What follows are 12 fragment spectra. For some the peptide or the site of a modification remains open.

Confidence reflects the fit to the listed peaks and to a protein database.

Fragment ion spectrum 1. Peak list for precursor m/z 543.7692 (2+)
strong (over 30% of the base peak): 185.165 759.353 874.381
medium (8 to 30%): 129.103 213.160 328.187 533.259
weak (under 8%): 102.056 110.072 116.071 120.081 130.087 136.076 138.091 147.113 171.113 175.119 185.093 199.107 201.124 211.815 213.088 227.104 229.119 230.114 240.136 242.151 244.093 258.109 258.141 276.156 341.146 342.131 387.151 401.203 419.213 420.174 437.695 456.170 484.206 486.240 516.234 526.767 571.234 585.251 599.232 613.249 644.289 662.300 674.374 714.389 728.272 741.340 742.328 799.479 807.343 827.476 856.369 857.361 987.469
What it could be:
1. VIDPENE[+14.0157]EK	90%
Molecular formula: C46H75N11O19
Calculated mass: 1085.5241 Da
Precursor mass error: -0.2 ppm
Cleavages seen: 8 of 8
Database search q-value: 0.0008
What each peak is: a2 185.165, y6 759.353, y7 874.381, b2 213.160, y4 533.259, b3 328.187, y1-18 129.103, y1 147.113, internal PEN 341.146, y5 662.300, internal PENE[+14.0157]E 613.249, internal PENE[+14.0157] 484.206, internal ID 229.119, y8 987.469, y3 419.213, y1-17 130.087, y6-17 742.328, y7-17 857.361, internal ID-28 201.124, internal PE 227.104, y2 276.156, internal DP 213.088, internal NE[+14.0157] 258.109, y3-18 401.203, internal DP-28 185.093, y7-18 856.369, y7^2+ 437.695, y4-17 516.234, imm E 102.056, internal ENE[+14.0157] 387.151, y6-18 741.340, internal DPE 342.131, internal EN 244.093, internal PE-28 199.107, internal DPEN 456.170, y5-18 644.289, internal NE[+14.0157]-28 230.114

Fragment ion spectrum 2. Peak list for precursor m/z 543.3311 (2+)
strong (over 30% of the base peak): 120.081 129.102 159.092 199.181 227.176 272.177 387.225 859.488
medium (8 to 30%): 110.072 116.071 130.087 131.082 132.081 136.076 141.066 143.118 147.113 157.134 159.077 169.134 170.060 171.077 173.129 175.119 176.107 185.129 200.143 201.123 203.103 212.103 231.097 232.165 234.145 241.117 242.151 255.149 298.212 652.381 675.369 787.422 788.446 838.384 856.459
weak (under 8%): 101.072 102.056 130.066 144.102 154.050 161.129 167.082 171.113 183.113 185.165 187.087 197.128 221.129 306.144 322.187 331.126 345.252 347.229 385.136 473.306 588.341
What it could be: no reliable match

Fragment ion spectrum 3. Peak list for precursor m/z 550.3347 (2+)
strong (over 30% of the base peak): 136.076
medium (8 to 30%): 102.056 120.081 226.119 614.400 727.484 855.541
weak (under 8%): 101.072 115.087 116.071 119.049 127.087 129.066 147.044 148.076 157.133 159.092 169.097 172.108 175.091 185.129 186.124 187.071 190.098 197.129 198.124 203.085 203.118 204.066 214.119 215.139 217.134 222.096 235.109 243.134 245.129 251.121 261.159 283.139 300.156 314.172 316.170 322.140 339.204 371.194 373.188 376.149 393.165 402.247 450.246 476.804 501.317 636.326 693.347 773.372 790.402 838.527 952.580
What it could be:
1. FPQLLVNVR[+14.0157]	90%
Molecular formula: C52H86N14O12
Calculated mass: 1098.6550 Da
Precursor mass error: -0.1 ppm
Cleavages seen: 6 of 8
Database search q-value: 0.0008
What each peak is: y6 727.484, imm F 120.081, y7 855.541, y5 614.400, a2 217.134, y4 501.317, b2 245.129, y8^2+ 476.804, internal PQL 339.204, imm Q 101.072, y3 402.247, y1-17 172.108, b3 373.188

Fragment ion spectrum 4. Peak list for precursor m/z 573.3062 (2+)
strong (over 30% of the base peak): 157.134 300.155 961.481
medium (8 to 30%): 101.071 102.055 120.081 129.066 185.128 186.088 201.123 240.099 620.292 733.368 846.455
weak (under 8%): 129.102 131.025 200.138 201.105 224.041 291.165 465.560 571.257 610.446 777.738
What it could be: not identified

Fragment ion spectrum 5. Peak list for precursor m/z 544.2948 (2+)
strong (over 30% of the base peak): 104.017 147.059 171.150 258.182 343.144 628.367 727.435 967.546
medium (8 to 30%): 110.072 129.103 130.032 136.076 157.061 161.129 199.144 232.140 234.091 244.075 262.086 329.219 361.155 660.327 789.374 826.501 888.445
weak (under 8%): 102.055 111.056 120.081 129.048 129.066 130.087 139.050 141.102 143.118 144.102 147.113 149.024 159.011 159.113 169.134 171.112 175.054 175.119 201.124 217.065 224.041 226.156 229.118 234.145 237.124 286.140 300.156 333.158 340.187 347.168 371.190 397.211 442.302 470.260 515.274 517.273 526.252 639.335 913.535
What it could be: no reliable match

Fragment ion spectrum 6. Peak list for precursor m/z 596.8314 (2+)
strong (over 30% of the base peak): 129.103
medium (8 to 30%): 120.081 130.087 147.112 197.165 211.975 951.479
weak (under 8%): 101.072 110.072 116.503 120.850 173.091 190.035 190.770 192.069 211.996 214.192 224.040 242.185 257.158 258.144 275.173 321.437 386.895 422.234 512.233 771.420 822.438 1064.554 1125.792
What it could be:
1. KIESGE[+14.0157]LFQK	30%
2. KIE[+14.0157]SGELFQK	30%
3. something else	40%
What each peak is for the first candidate: y1-18 129.103, imm F 120.081, y1 147.112, y8 951.479, y1-17 130.087, y7 822.438, b2 242.185, y3 422.234, b5^2+ 258.144, a2 214.192, y9 1064.554, y2-18 257.158, b7 771.420, y2 275.173, imm Q 101.072

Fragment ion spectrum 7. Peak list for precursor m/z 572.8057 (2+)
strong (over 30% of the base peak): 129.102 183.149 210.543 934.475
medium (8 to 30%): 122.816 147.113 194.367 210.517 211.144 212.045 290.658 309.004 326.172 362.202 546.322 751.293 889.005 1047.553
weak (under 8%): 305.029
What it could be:
1. PLDC[+71.0371]VAIGTGK	90%
What each peak is: a2 183.149, y9 934.475, y1-18 129.102, b2 211.144, y4 362.202, y6 546.322, b3 326.172, y1 147.113, y10 1047.553

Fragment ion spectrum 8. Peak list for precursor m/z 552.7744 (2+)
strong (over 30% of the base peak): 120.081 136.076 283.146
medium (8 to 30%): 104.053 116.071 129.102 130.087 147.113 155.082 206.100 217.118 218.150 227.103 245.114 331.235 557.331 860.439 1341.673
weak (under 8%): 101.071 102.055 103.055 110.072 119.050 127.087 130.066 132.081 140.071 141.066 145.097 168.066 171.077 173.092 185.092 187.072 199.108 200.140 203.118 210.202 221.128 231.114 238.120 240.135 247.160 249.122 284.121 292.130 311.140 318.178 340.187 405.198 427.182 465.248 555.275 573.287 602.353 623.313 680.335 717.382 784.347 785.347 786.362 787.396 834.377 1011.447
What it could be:
1. TE[+14.0157]E[+14.0157]DAAELAK	85%
2. something else	15%
Molecular formula: C46H77N11O20
Calculated mass: 1103.5346 Da
Precursor mass error: -0.3 ppm
Cleavages seen: 6 of 9
What each peak is: y1-18 129.102, a2 217.118, y1 147.113, y2 218.150, y1-17 130.087, y3 331.235, y8 860.439, b2 245.114, b2-18 227.103, imm E 102.055, y7 717.382, y2-18 200.140, y6 602.353

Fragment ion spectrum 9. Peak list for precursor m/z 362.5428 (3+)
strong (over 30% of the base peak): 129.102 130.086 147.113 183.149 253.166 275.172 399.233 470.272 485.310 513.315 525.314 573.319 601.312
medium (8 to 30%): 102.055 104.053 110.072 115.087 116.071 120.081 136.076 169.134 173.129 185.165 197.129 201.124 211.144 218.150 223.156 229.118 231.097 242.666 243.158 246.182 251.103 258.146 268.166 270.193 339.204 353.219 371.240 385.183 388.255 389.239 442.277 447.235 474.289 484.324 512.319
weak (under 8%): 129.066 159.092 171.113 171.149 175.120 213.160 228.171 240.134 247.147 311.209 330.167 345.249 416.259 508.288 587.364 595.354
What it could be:
1. LRE[+14.0157]GMPIGAK	85%
2. something else	15%
Molecular formula: C47H84N14O13S
Calculated mass: 1084.6063 Da
Precursor mass error: +0.2 ppm
Cleavages seen: 7 of 9
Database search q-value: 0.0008
What each peak is: y1 147.113, y1-18 129.102, y3 275.172, b4 470.272, y1-17 130.086, a5 573.319, y5 485.310, b2-17 253.166, b5 601.312, internal PIG 268.166, y4 388.255, y2-17 201.124, imm M 104.053, b2 270.193, y5^2+ 243.158, a4 442.277, y2 218.150, y3-17 258.146, internal PIGA 339.204

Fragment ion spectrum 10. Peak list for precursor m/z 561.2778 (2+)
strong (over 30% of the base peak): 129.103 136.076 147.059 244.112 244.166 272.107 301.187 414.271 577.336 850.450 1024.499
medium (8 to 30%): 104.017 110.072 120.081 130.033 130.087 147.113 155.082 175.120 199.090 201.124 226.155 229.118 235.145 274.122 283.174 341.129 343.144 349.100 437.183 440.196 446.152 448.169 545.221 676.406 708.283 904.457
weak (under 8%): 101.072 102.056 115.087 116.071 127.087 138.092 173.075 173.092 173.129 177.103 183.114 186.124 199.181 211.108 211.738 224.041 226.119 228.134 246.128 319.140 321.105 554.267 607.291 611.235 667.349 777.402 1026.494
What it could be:
1. PC[+71.0371]C[+71.0371]VYIGPK	90%
What each peak is: a2 244.112, y8 1024.499, y3 301.187, y7 850.450, b2 272.107, y2 244.166, imm Y 136.076, y1-18 129.103, y5 577.336, y4 414.271, y6 676.406, y1 147.113, internal C[+71.0371]VY 437.183, y1-17 130.087, internal C[+71.0371]V 274.122, y2-18 226.155, b3 446.152, internal GP 155.082, b5 708.283, y3-18 283.174, internal C[+71.0371]C[+71.0371]V 448.169, b4 545.221, internal C[+71.0371]C[+71.0371] 349.100, internal C[+71.0371]C[+71.0371]VY 611.235, internal GP-28 127.087, internal C[+71.0371]V-28 246.128, internal C[+71.0371]C[+71.0371]-28 321.105

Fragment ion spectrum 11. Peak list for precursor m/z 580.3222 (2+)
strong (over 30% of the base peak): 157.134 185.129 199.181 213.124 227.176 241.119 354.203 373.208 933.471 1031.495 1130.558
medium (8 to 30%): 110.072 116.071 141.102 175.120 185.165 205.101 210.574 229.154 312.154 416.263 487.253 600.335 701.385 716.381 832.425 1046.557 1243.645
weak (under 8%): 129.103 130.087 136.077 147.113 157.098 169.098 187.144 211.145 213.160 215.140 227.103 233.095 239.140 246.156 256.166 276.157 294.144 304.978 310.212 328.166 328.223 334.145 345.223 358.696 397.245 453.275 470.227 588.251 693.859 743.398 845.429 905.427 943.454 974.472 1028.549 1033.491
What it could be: unknown

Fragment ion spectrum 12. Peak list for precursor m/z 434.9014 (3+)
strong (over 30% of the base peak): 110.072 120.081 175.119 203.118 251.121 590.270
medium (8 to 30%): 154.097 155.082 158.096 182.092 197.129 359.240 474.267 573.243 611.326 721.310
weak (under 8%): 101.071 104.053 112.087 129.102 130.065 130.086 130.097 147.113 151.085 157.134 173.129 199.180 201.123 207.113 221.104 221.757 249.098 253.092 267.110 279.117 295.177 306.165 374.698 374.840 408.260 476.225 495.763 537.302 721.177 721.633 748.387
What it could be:
1. QALIEHHDALR	99%
Molecular formula: C56H91N19O17
Calculated mass: 1301.6840 Da
Precursor mass error: -1.3 ppm
Cleavages seen: 6 of 10
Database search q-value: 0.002
What each peak is: imm H 110.072, y1 175.119, y5 611.326, y4 474.267, y3 359.240, b2-18 182.092, b3-18 295.177, b4-18 408.260, b5-18 537.302, a1 101.071, y6 748.387, y8^2+ 495.763, y5^2+ 306.165, y6^2+ 374.698, imm R-17 112.087

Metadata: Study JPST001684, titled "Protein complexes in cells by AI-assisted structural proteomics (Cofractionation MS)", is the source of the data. This sample is of Bacillus subtilis subsp. subtilis str. 168 origin. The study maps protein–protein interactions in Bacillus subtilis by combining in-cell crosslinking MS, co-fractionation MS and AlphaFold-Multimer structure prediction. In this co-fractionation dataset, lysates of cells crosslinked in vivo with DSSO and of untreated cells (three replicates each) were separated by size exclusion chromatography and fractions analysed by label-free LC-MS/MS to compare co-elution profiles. The digesting enzyme was trypsin. Measured on Q Exactive.